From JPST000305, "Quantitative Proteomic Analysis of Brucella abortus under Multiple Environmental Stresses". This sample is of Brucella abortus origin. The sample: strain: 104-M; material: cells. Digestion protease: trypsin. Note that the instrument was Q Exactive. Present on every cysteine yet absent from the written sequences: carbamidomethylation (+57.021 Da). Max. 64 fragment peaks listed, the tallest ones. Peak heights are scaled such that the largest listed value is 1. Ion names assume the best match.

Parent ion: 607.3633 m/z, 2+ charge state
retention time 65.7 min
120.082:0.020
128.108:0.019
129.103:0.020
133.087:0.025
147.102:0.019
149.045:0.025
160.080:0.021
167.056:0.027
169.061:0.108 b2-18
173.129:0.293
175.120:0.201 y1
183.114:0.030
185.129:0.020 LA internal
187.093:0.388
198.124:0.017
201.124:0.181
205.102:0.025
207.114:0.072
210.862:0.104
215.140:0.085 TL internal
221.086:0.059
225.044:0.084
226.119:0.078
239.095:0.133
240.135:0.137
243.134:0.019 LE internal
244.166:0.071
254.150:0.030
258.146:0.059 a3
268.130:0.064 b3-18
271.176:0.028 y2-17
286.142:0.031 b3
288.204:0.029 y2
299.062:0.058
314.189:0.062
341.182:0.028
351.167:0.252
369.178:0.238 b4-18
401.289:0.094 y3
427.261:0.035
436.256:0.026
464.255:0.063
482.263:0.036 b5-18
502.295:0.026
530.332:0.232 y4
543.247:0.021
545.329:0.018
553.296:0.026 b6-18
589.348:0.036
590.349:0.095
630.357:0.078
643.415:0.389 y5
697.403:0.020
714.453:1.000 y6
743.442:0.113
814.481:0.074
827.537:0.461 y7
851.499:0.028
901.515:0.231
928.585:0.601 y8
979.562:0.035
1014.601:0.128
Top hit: EGVTLALEIIR
Conf.: high
Alternative assignments: -
Chemical formula: C54H96N14O17; Calculated mass: 1212.7078 Da; Mass error: +3.5 ppm; Cleavages seen: 8 of 10; Organism: Brucella abortus; Measured neutral mass: 1212.712 Da; Order not shown by the fragments: E1-V3
Further peaks fit a co-eluting peptide: SLLSAIQIVDR (2+, m/z 607.86): 201.124 b2; 630.357 y5; 743.442 y6; 814.481 y7; 901.515 y8; 1014.601 y9